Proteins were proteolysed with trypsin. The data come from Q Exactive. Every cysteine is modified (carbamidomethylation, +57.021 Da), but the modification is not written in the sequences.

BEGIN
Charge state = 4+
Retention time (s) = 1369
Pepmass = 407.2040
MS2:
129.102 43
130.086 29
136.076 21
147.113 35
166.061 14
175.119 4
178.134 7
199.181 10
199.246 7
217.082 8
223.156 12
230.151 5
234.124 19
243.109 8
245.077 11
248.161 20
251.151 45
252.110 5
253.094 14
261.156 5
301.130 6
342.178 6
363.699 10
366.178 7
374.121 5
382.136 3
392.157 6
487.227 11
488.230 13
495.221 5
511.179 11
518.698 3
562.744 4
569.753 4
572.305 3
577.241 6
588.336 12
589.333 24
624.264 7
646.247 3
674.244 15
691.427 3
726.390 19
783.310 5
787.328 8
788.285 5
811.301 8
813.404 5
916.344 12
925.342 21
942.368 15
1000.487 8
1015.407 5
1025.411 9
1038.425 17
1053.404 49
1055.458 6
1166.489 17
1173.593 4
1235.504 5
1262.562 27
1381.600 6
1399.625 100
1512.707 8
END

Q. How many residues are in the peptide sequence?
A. 13 residues long.

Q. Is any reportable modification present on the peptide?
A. No modifications to list.

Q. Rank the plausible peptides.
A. ILHDEEYHNQVTK
Confidence: 0.99

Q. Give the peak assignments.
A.
| m/z | ion |
|---|---|
| 1399.625 | y11 |
| 129.102 | y1-H2O |
| 147.113 | y1 |
| 130.086 | y1-NH3 |
| 1262.562 | y10 |
| 589.333 | y5 |
| 136.076 | imm Y |
| 248.161 | y2 |
| 726.390 | y6 |
| 511.179 | int. HDEE |
| 199.181 | a2 |
| 363.699 | y6^2+ |
| 1512.707 | y12 |
| 1000.487 | y8-H2O |
| 366.178 | int. LHD |
| 342.178 | int. NQV |
| 495.221 | int. LHDE |
| 374.121 | int. DEE |
| 230.151 | y2-H2O |
| 813.404 | precursor^2+ |
| 572.305 | y5-NH3 |
| 382.136 | int. HDE |

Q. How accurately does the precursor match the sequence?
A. Using the theoretical m/z of 407.2034, one obtains an error of +1.4 ppm.

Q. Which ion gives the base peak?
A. That peak, m/z 1399.625, is y11: the last 11 residues (HDEEYHNQVTK), charge 1+.

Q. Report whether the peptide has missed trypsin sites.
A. No missed cleavages.

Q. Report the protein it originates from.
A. HAMP domain protein (FUT82_15920, A0A0B7H301, Treponema phagedenis), residues 191 to 203.